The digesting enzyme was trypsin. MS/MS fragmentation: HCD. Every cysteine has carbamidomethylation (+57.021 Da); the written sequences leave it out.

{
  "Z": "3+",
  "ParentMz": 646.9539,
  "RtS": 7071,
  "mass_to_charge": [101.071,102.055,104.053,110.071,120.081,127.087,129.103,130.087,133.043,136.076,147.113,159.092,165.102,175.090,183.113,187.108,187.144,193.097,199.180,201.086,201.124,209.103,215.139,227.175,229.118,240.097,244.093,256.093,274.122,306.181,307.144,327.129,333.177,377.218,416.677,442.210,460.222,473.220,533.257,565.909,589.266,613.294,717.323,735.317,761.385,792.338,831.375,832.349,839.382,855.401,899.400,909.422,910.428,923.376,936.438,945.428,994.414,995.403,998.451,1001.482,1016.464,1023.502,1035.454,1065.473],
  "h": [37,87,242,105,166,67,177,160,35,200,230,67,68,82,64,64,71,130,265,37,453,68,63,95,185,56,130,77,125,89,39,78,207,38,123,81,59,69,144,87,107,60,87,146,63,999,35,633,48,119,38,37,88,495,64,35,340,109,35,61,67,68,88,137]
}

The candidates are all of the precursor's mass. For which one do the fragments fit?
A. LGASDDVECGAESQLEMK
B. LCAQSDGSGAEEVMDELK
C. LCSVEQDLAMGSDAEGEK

Select C (LCSVEQDLAMGSDAEGEK). Matched b and y fragment ions: 1 for A, 3 for B and 14 for C.

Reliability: 99%
What each peak is:
- immonium Q, 101.071
- immonium E, 102.055
- immonium M, 104.053
- y1-H2O, 129.103
- y1-NH3, 130.087
- immonium C(cam), 133.043
- y1, 147.113
- SV internal, 187.108
- AE internal, 201.086
- VE-CO internal, 201.124
- VE internal, 229.118
- QD internal, 244.093
- b2, 274.122
- y3, 333.177
- b4-H2O, 442.210
- b4, 460.222
- y5, 533.257
- b5, 589.266
- b6, 717.323
- y7, 735.317
- y8, 792.338
- b7, 832.349
- y9, 923.376
- b8, 945.428
- y10, 994.414
- b9, 1016.464